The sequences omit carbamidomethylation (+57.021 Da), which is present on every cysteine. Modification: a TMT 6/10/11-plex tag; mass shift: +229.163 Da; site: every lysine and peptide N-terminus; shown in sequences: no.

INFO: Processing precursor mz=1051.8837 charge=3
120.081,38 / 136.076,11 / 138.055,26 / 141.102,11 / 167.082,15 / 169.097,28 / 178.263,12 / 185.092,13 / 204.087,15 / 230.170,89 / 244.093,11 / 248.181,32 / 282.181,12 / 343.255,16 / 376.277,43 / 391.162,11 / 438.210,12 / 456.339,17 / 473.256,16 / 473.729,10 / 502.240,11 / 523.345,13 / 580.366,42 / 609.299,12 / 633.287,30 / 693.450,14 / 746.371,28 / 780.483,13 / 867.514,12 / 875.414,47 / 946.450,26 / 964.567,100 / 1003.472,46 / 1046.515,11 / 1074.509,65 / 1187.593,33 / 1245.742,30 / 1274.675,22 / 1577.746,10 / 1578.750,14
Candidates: {"NECLEAGALFQDPSFPALPSSLGFK": "firm, 99%"}
Modifications: only the fixed ones; Molecular formula: C138[13C]8H223N31[15N]2O42S; Calculated mass: 3152.6258 Da; Explained intensity: 81%; Bonds covered: 17 of 24; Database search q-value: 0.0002; Protein match: Calpain-2 catalytic subunit (Capn2, A0A8C2N0P3); Neutral mass: 3152.629 Da
Marked peaks:
- 120.081: Imm-F
- 141.102: int. PA-CO
- 167.082: int. PS-H2O
- 169.097: int. PA
- 185.092: int. PS
- 230.170: whole tag
- 244.093: int. QD
- 282.181: int. PAL
- 376.277: y1
- 391.162: int. FQD
- 473.256: b2
- 523.345: y2
- 580.366: y3
- 633.287: b3
- 693.450: y4
- 746.371: b4
- 780.483: y5
- 867.514: y6
- 875.414: b5
- 946.450: b6
- 964.567: y7
- 1003.472: b7
- 1046.515: a8
- 1074.509: b8
- 1187.593: b9
- 1245.742: y10
- 1577.746: b12
- 1578.750: b12 isotope

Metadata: The material is from Cricetulus griseus. Conditions of this sample: tmt channels: CHO-K1-IgG cells, CHL-YN-IgG cells, lung tissue (triplicates); fraction: 12. Protease used: trypsin. Acquisition: HCD on Orbitrap Fusion Lumos.